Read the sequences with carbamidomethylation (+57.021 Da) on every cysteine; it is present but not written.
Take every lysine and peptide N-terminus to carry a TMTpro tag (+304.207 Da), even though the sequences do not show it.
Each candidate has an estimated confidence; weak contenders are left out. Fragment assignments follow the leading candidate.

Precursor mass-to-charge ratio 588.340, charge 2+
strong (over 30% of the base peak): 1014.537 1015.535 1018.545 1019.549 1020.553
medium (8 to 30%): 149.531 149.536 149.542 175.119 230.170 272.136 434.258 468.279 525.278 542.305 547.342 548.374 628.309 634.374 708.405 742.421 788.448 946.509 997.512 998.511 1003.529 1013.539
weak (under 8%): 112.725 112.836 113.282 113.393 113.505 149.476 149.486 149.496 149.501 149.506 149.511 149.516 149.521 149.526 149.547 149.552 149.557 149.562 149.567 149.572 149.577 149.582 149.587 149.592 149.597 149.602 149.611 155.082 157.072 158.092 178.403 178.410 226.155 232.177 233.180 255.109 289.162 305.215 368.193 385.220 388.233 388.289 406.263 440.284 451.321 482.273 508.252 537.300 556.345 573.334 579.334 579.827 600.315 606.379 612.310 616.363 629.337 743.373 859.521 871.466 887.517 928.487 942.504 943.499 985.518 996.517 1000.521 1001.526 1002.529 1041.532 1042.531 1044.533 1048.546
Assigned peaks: [(175.12, "y1"), (289.16, "y2"), (388.23, "y3"), (542.31, "y5"), (629.34, "y6"), (742.42, "y7"), (434.26, "b1"), (547.34, "b2"), (634.37, "b3"), (788.45, "b5"), (887.52, "b6"), (158.09, "y1-NH3"), (272.14, "y2-NH3"), (525.28, "y5-NH3"), (612.31, "y6-NH3"), (616.36, "b3-H2O"), (406.26, "a1"), (606.38, "a3"), (859.52, "a6"), (579.33, "parent-H2O 2+"), (579.83, "parent-NH3 2+"), (305.22, "tag ion")]
Candidates:
1. ELSPGVNR (0.99)
Mods: only the fixed ones | Chemical formula: C44[13C]7H87N13[15N]2O16 | Theoretical neutral mass: 1174.6631 Da | Species: Homo sapiens | Observed mass: 1174.665 Da

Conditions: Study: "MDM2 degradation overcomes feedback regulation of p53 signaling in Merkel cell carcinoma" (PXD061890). organism=Homo sapiens. Enzyme: trypsin. Acquired on Orbitrap Fusion Lumos with HCD.